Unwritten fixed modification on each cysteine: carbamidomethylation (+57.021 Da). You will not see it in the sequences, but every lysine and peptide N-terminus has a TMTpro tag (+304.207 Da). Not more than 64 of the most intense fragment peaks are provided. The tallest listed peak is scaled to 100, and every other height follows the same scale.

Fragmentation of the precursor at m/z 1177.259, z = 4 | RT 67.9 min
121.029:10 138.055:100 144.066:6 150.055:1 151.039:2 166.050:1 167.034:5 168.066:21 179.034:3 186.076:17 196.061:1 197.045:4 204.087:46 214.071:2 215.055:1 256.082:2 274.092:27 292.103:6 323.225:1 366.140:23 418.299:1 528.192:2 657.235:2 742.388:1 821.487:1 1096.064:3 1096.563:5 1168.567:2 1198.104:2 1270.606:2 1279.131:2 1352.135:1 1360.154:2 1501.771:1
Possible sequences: no reliable match
Measured neutral mass: 4705.007 Da

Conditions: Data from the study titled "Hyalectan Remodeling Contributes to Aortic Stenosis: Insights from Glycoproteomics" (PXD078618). The sample was prepared from Homo sapiens. Guanidine HCl extracts of valve leaflets; reduction, alkylation, trypsin/LysC digestion, C18 cleanup, TMTpro 16plex labelling, HILIC-Z glycopeptide enrichment into 16 fractions; nanoLC C18 on Orbitrap Ascend with HCD-alt-EThcD. Sample details: material: aortic valve leaflet; extract: guanidine HCl extract, glycopeptide enriched (HILIC-Z); multiplexed groups: control valve, noncalcified and calcified regions of diseased valve, pooled reference. The proteins were cleaved with trypsin. MS instrument: Orbitrap Ascend | fragmentation: HCD.